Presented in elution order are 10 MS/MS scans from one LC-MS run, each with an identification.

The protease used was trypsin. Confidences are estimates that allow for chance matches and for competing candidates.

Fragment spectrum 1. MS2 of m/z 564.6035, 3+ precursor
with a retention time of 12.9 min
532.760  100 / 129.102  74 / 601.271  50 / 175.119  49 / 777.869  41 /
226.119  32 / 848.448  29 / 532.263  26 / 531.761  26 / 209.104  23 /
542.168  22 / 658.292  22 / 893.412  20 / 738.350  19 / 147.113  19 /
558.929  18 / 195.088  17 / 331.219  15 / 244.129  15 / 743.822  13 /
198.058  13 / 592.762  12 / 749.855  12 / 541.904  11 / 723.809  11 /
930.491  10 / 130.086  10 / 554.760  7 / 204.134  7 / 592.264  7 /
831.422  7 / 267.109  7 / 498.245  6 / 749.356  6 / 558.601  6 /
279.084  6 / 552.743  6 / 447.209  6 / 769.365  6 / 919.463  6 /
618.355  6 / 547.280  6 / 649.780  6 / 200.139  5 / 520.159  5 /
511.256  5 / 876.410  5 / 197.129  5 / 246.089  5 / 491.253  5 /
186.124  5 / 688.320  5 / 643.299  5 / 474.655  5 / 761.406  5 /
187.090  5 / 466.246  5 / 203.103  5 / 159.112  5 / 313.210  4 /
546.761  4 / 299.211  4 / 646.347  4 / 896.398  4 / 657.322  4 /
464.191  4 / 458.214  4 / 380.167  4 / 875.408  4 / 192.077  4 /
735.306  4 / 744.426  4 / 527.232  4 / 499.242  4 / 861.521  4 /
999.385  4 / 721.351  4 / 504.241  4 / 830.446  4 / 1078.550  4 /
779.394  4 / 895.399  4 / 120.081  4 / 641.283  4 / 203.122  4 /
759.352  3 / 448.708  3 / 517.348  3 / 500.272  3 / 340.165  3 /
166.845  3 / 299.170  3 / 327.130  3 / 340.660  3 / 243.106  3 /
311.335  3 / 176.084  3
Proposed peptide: HGGGAFSGKDC(cam)TKVDR
Assignment confidence: confident, 99%
Bonds covered: 8 of 15
Order not fixed by the main ion series: G3-A5, S7-G8, D10-C11, T12-D15
Peak labels:
- immonium F, 120.081
- y1, 175.119
- b2, 195.088
- internal GGGA, 243.106
- b5, 380.167
- y7^2+, 447.209
- b10-18^2+, 448.708
- a6, 499.242
- y8^2+, 511.256
- b6, 527.232
- p-18^3+, 558.601
- p-17^3+, 558.929
- y5, 618.355
- y14^2+, 749.356
- y15^2+, 777.869
- y7-18, 875.408
- y7, 893.412
- b10-18, 896.398

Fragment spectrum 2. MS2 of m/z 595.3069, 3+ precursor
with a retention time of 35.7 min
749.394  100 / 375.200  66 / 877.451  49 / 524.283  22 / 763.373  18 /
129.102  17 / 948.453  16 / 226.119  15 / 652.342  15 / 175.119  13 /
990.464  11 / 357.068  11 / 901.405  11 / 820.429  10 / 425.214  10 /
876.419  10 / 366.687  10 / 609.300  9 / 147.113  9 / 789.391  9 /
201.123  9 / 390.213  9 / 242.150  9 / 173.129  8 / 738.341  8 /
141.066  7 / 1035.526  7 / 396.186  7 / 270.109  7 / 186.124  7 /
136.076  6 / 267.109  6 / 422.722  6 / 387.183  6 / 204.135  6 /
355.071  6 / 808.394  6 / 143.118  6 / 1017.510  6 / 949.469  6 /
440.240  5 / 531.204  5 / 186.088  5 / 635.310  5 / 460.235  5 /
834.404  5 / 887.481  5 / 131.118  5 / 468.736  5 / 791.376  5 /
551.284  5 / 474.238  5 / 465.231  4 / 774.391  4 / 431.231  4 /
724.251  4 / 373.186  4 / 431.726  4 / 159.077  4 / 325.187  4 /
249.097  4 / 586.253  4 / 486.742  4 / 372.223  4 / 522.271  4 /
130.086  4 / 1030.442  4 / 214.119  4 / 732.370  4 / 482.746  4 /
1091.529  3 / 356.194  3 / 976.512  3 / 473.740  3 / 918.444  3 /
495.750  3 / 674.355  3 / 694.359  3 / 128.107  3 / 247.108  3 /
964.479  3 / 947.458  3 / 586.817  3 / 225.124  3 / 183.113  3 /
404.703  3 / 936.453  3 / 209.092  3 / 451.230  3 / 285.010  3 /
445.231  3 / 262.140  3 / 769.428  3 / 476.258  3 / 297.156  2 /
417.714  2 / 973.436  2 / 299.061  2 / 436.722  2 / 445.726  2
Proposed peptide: EHKVEANVGAPQVSYR
Assignment confidence: confident, 99%
Bonds covered: 10 of 15
Order not fixed by the main ion series: E1-H2, K3-A6, S14-Y15
Peak labels:
- immonium Y, 136.076
- y1, 175.119
- internal AN, 186.088
- internal NV-28, 186.124
- internal NV, 214.119
- internal PQ, 226.119
- b2-18, 249.097
- b2, 267.109
- internal APQ, 297.156
- internal PQV, 325.187
- y6-17^2+, 366.687
- y6^2+, 375.200
- b7-17^2+, 396.186
- b7^2+, 404.703
- y3, 425.214
- b8-18^2+, 445.231
- b8-17^2+, 445.726
- b9-18^2+, 473.740
- b9-17^2+, 474.238
- b4-18, 476.258
- b9^2+, 482.746
- y4, 524.283
- y5-17, 635.310
- y5, 652.342
- b6, 694.359
- y6-17, 732.370
- y6, 749.394
- b7-17, 791.376
- b7, 808.394
- y7, 820.429
- y8, 877.451
- b9-17, 947.458
- b9, 964.479
- y9, 976.512
- b10-18, 1017.510
- b10, 1035.526

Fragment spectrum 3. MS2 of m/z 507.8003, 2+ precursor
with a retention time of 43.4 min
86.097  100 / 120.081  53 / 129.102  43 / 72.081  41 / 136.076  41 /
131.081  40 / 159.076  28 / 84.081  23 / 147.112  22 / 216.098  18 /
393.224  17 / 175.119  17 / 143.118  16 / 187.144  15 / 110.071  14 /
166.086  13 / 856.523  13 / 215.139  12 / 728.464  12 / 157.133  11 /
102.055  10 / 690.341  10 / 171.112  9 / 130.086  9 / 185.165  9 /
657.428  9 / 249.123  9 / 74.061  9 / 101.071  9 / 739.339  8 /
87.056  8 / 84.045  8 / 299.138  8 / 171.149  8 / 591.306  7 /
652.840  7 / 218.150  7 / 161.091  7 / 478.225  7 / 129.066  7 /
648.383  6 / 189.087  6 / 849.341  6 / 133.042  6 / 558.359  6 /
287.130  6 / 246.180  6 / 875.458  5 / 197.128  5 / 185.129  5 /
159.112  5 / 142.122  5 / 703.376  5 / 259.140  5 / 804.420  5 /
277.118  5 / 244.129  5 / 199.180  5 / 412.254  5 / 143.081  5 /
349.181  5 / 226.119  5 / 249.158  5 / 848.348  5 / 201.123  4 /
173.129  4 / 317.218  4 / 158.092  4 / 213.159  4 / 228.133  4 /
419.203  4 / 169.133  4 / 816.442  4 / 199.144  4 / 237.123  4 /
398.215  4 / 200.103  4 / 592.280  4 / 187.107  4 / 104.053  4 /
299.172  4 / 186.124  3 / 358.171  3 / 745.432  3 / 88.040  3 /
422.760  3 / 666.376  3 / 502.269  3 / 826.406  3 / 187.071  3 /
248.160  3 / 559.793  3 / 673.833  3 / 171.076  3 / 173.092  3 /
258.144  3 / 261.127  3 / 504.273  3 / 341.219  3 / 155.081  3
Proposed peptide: SAGAAVQLVAK
Assignment confidence: confident, 99%
Bonds covered: 8 of 10
Order not fixed by the main ion series: S1-A2, Q7-L8
Peak labels:
- immonium V, 72.081
- immonium Q-17, 84.045
- immonium K-17, 84.081
- immonium L/I, 86.097
- immonium Q, 101.071
- y1-18, 129.102
- y1-17, 130.086
- a2, 131.081
- y1, 147.112
- b2, 159.076
- internal AGA, 200.103
- y2-17, 201.123
- b3, 216.098
- y2, 218.150
- internal AVQ, 299.172
- y3, 317.218
- internal VQL, 341.219
- b5, 358.171
- internal AVQL, 412.254
- y5, 558.359
- y6, 657.428
- y7, 728.464
- y9, 856.523

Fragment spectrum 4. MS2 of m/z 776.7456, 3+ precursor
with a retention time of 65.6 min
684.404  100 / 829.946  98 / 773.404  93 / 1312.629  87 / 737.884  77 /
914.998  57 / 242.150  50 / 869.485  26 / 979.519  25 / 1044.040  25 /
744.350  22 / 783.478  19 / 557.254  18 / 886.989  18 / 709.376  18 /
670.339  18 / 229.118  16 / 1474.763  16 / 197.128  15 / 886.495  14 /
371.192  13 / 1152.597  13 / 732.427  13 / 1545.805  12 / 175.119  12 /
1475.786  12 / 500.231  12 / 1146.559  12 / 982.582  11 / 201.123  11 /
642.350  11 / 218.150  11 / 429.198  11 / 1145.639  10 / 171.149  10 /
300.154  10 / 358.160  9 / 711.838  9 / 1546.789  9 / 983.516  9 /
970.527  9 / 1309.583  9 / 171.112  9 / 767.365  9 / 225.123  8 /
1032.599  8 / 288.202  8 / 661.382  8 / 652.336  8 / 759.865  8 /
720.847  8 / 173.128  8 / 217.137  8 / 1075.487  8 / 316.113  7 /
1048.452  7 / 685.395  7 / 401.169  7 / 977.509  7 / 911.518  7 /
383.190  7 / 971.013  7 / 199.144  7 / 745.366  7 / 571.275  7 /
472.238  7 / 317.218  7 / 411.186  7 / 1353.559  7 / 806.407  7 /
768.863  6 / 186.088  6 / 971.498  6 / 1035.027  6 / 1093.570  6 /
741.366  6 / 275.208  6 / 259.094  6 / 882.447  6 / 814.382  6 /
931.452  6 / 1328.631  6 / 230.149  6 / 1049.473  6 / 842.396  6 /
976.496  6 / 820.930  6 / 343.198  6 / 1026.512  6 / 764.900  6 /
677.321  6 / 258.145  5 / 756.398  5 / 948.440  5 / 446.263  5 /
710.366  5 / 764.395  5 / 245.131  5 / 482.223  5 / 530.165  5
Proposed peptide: AAVEEGIIAGGGSAYIHASKEVAK
Assignment confidence: confident, 99%
Bonds covered: 16 of 23
Order not fixed by the main ion series: G11-A14, Y15-I16, S19-K20, A23-K24
Peak labels:
- internal AV, 171.112
- internal AGG, 186.088
- y2-17, 201.123
- y2, 218.150
- internal VE, 229.118
- internal KE-28, 230.149
- b3, 242.150
- internal KE, 258.145
- internal EE, 259.094
- internal AVE, 300.154
- internal EEG, 316.113
- y3, 317.218
- a4, 343.198
- internal VEE, 358.160
- b4, 371.192
- internal AVEE, 429.198
- y4, 446.263
- a5, 472.238
- b5-18, 482.223
- b5, 500.231
- b6, 557.254
- b7-18, 652.336
- y6, 661.382
- b7, 670.339
- y14^2+, 709.376
- y7, 732.427
- y15^2+, 737.884
- y16-18^2+, 764.395
- y16-18^2+ iso1, 764.900
- y16^2+, 773.404
- y17^2+, 829.946
- y8, 869.485
- y18^2+, 886.495
- y18^2+ iso1, 886.989
- y19^2+, 914.998
- y20-17^2+, 971.013
- y20^2+, 979.519
- y21-18^2+, 1035.027
- y21^2+, 1044.040
- y22^2+, 1093.570
- y10, 1145.639
- y15, 1474.763
- y16, 1545.805

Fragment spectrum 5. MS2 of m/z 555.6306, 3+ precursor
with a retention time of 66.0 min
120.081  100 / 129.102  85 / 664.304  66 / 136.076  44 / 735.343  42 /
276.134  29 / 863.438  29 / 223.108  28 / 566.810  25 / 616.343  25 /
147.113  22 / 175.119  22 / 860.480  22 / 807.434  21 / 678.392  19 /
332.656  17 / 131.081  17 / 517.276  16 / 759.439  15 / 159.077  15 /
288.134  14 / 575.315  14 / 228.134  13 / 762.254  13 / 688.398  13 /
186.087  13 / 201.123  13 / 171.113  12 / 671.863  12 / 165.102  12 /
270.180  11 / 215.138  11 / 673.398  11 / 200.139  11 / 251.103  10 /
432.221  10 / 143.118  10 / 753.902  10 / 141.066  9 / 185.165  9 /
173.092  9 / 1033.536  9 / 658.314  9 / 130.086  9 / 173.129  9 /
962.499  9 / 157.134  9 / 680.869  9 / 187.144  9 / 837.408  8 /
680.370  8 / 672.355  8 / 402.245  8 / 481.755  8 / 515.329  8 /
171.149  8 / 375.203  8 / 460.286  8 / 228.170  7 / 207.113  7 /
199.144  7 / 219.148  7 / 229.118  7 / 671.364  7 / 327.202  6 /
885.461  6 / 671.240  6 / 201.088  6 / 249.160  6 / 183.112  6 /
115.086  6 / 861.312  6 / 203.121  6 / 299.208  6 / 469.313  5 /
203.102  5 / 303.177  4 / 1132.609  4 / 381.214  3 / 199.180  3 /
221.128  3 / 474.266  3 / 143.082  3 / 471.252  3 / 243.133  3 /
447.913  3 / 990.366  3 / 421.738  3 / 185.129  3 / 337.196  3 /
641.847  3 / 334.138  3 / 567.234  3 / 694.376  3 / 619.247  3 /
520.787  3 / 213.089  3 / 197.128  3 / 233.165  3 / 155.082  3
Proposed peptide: GTFQVVAVKAPGYGDR
Assignment confidence: confident, 99%
Bonds covered: 10 of 15
Order not fixed by the main ion series: G1-T2, P11-D15
Peak labels:
- immonium F, 120.081
- a2, 131.081
- immonium Y, 136.076
- b2-18, 141.066
- internal VA-28, 143.118
- internal PG, 155.082
- b2, 159.077
- internal VA, 171.113
- internal VV-28, 171.149
- y1, 175.119
- internal VV, 199.144
- internal KA, 200.139
- internal QV, 228.134
- internal VK, 228.170
- internal VVA, 270.180
- internal FQ, 276.134
- b3-18, 288.134
- internal AVK, 299.208
- internal QVV, 327.202
- y6^2+, 332.656
- internal FQV, 375.203
- y8^2+, 432.221
- y9^2+, 481.755
- y10^2+, 517.276
- y11^2+, 566.810
- y12^2+, 616.343
- y6, 664.304
- y13-18^2+, 671.364
- y13-17^2+, 671.863
- y13^2+, 680.370
- y13^2+ iso1, 680.869
- y7, 735.343
- y14^2+, 753.902
- y8, 863.438
- y9, 962.499
- y10, 1033.536
- y11, 1132.609

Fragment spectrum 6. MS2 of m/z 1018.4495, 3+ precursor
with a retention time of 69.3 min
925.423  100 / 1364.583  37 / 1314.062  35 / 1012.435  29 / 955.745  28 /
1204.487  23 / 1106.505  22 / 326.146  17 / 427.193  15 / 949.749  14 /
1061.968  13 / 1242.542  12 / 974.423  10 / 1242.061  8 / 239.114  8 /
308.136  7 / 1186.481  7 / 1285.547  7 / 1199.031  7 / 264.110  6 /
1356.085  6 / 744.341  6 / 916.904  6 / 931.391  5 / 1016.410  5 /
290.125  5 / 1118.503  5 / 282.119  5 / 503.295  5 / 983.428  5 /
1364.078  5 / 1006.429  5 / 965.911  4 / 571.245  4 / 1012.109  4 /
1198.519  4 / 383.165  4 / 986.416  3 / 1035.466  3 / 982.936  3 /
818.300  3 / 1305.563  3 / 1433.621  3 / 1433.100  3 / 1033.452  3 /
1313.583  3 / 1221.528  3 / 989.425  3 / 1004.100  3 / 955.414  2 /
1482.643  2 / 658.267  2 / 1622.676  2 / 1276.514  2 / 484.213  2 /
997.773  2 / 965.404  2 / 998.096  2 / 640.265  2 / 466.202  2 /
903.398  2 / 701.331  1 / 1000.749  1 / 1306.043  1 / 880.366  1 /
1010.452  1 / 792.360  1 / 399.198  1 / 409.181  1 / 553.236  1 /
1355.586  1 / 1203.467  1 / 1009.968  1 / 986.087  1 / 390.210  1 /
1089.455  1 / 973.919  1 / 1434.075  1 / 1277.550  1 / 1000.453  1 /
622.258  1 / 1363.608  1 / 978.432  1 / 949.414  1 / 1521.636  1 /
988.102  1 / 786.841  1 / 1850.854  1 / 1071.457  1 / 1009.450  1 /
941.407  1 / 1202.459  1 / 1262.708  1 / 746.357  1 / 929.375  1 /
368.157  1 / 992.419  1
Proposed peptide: STHTGSSC(cam)IGTDPNRNFDAGWC(cam)EIGASR
Assignment confidence: confident, 99%
Bonds covered: 20 of 27
Protein match: Carboxypeptidase B (CPB1, P15086)
Taxon: Homo sapiens
Order not fixed by the main ion series: P13-R15, N16-F17, C22-E23, G25-R28
Peak labels:
- internal TH, 239.114
- b3-18, 308.136
- b3, 326.146
- internal HTGS, 383.165
- y4, 390.210
- a4, 399.198
- b4-18, 409.181
- b4, 427.193
- b9^2+, 466.202
- b5, 484.213
- y5, 503.295
- b6-18, 553.236
- b6, 571.245
- b7-18, 640.265
- b7, 658.267
- internal PNRNFD, 744.341
- y7, 792.360
- b8, 818.300
- a9, 903.398
- b17^2+, 916.904
- y16^2+, 925.423
- b9, 931.391
- y26^3+, 955.745
- b18-18^2+, 965.404
- b18-17^2+, 965.911
- y17-18^2+, 973.919
- b18^2+, 974.423
- y8, 978.432
- y17^2+, 982.936
- y27^3+, 989.425
- p-18^3+, 1012.435
- y18^2+, 1033.452
- y9, 1035.466
- y19^2+, 1061.968
- b11-18, 1071.457
- b11, 1089.455
- y10, 1106.505
- y20^2+, 1118.503
- b12-18, 1186.481
- y21^2+, 1198.519
- y21^2+ iso1, 1199.031
- b12, 1204.487
- y11, 1221.528
- y22^2+, 1242.061
- y23^2+, 1285.547
- y24-17^2+, 1305.563
- y24^2+, 1314.062
- y25-18^2+, 1355.586
- y25-17^2+, 1356.085
- y25^2+, 1364.583
- y26^2+, 1433.100
- y13, 1482.643

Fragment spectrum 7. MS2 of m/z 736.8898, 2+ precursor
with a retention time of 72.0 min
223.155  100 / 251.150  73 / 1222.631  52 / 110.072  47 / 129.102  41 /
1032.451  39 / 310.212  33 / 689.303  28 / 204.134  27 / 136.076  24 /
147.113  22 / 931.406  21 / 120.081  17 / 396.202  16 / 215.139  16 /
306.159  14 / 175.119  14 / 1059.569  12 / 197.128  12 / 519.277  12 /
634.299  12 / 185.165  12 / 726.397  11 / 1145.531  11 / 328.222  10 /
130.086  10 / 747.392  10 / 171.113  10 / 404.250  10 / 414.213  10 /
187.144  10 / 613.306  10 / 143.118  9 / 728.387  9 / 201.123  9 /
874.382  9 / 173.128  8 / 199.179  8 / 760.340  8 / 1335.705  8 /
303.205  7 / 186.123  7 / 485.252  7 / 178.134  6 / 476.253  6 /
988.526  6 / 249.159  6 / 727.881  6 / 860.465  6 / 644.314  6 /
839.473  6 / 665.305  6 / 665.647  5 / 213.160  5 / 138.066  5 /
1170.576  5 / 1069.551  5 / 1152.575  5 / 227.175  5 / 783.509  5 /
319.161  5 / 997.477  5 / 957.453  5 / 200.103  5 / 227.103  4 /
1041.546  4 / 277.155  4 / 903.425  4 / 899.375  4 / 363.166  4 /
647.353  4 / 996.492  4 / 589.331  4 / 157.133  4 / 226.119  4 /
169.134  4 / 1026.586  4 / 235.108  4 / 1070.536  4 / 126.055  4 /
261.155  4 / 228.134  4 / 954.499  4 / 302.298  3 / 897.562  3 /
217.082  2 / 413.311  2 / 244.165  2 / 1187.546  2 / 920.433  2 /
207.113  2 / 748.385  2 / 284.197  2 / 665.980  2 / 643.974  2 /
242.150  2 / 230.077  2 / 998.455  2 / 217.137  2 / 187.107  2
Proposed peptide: HIYAQIIDDTVGK
Assignment confidence: confident, 99%
Bonds covered: 12 of 12
Order not fixed by the main ion series: none
Peak labels:
- immonium H, 110.072
- y1-18, 129.102
- y1-17, 130.086
- immonium Y, 136.076
- y1, 147.113
- internal TV-28, 173.128
- y2-18, 186.123
- y2-17, 187.107
- internal II-28, 199.179
- internal AQ, 200.103
- internal TV, 201.123
- y2, 204.134
- internal YA-28, 207.113
- internal DT, 217.082
- a2, 223.155
- internal II, 227.175
- internal YA, 235.108
- internal QI, 242.150
- internal IY-28, 249.159
- b2, 251.150
- internal IY, 277.155
- y3, 303.205
- internal YAQ, 363.166
- b3-18, 396.202
- y4, 404.250
- b3, 414.213
- internal IYAQ, 476.253
- b4, 485.252
- y5, 519.277
- b5, 613.306
- y6, 634.299
- b6, 726.397
- p-18^2+, 727.881
- p-17^2+, 728.387
- y7, 747.392
- b7, 839.473
- y8, 860.465
- b8, 954.499
- y9, 988.526
- y10-18, 1041.546
- y10, 1059.569
- b9, 1069.551
- b10-18, 1152.575
- b10, 1170.576
- y11, 1222.631
- y12, 1335.705

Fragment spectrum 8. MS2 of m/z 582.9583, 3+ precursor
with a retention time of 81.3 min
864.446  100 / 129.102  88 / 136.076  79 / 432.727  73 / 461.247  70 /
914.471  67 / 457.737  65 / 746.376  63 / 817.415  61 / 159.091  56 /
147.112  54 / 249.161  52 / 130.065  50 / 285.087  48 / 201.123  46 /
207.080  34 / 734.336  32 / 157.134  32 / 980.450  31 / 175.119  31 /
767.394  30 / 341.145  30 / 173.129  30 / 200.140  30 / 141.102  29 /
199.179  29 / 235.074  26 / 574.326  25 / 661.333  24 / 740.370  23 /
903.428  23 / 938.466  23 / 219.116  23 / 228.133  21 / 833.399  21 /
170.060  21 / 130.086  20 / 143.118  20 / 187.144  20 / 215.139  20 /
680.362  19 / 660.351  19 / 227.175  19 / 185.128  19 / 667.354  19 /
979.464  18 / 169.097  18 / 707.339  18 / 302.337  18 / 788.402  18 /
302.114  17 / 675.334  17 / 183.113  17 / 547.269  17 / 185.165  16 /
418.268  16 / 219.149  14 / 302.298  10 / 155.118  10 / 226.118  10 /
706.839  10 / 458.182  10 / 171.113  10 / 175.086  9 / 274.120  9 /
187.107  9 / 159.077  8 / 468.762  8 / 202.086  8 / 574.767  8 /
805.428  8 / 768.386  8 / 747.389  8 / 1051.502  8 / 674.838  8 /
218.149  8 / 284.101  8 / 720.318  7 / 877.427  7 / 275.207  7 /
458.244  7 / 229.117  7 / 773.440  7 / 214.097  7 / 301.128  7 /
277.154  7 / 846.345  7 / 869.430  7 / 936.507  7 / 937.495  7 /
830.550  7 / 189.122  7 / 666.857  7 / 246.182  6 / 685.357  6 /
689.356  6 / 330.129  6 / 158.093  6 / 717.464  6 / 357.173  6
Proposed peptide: YIGADVDVPAGDIGTGAR
Assignment confidence: confident, 99%
Bonds covered: 10 of 17
Order not fixed by the main ion series: Y1-I2, A4-D7, G14-A17
Peak labels:
- immonium Y, 136.076
- y1-17, 158.093
- y1, 175.119
- internal PAG, 226.118
- a2, 249.161
- b2, 277.154
- internal DVD, 330.129
- internal PAGD, 341.145
- internal IGAD, 357.173
- y10^2+, 457.737
- y5, 461.247
- y6, 574.326
- y7, 689.356
- y15^2+, 707.339
- b7, 734.336
- y8, 746.376
- y9, 817.415
- b8, 833.399
- y10, 914.471

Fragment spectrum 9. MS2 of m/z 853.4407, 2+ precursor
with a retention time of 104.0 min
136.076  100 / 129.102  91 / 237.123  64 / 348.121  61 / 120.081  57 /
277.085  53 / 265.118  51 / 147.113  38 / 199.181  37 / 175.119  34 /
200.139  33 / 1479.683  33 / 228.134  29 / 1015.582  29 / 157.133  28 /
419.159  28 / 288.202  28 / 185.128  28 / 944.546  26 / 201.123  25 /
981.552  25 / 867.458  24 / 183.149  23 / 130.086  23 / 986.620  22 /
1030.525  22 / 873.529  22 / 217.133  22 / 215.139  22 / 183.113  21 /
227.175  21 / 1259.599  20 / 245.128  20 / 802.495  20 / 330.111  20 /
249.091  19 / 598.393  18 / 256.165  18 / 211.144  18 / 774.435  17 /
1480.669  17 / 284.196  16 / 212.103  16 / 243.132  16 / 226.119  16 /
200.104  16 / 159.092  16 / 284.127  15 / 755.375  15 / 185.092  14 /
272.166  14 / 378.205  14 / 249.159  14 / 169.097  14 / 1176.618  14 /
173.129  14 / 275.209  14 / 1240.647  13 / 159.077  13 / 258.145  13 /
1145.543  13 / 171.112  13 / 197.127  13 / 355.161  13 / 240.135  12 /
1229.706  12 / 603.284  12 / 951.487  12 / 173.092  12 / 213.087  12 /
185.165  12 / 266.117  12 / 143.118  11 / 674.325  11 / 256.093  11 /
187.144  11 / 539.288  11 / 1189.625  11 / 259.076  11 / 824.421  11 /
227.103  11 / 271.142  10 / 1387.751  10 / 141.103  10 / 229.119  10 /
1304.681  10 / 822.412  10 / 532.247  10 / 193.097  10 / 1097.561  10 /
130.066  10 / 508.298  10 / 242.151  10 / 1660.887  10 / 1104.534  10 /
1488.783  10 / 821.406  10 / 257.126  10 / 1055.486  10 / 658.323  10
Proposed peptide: EAM(ox)ESGVLAGFPVVGVK
Assignment confidence: fairly confident, 85%
Bonds covered: 7 of 16
Order not fixed by the main ion series: E1-M3, S5-V7, G10-F11, P12-V16
Peak labels:
- immonium F, 120.081
- y1-18, 129.102
- y1-17, 130.086
- y1, 147.113
- a2, 173.092
- b3-18, 330.111
- b3, 348.121
- y6, 598.393
- y8, 802.495
- y9, 873.529
- y10, 986.620
- y13, 1229.706
- y15-17, 1488.783

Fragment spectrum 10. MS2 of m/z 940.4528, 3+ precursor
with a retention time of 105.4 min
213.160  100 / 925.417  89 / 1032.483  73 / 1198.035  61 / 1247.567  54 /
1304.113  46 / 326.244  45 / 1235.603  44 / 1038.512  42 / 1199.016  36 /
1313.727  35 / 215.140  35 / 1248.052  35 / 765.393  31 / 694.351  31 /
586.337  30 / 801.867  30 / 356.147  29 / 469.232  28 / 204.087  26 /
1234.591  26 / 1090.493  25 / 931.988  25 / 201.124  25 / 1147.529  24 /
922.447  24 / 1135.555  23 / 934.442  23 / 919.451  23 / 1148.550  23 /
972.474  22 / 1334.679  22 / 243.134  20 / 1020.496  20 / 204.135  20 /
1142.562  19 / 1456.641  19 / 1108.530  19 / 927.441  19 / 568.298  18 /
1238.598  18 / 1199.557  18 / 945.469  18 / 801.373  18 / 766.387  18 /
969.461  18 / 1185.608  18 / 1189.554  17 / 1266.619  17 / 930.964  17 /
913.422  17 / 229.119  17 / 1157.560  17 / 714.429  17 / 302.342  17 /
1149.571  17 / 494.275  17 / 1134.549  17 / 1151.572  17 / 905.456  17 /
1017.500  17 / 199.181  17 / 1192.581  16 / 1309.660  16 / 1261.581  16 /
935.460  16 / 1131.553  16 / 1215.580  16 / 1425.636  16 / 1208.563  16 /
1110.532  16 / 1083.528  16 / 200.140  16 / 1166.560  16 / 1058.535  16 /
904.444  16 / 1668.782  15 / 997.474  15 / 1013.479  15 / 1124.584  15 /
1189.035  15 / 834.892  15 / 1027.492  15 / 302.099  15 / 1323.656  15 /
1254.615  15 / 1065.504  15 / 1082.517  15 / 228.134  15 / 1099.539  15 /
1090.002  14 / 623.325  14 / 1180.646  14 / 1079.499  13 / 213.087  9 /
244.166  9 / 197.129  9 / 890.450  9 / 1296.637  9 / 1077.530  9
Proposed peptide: IVLVTDDPDRENEGDLIC(cam)AAEFATR
Assignment confidence: confident, 99%
Bonds covered: 15 of 24
Order not fixed by the main ion series: I1-V2, T5-D6, P8-R10, E11-E13, F22-R25
Peak labels:
- b2, 213.160
- internal EGD, 302.099
- b3, 326.244
- y4, 494.275
- y5, 623.325
- y6, 694.351
- y7, 765.393
- b15^2+, 834.892
- y8, 925.417
- p-18^3+, 934.442
- y9-18, 1020.496
- y18^2+, 1032.483
- y9, 1038.512
- y19^2+, 1090.002
- b10, 1124.584
- y10-17, 1134.549
- y10-17 iso1, 1135.555
- y10, 1151.572
- y21-18^2+, 1189.035
- y21^2+, 1198.035
- y22^2+, 1247.567
- y11, 1266.619
- y23^2+, 1304.113
- y12, 1323.656
- b15, 1668.782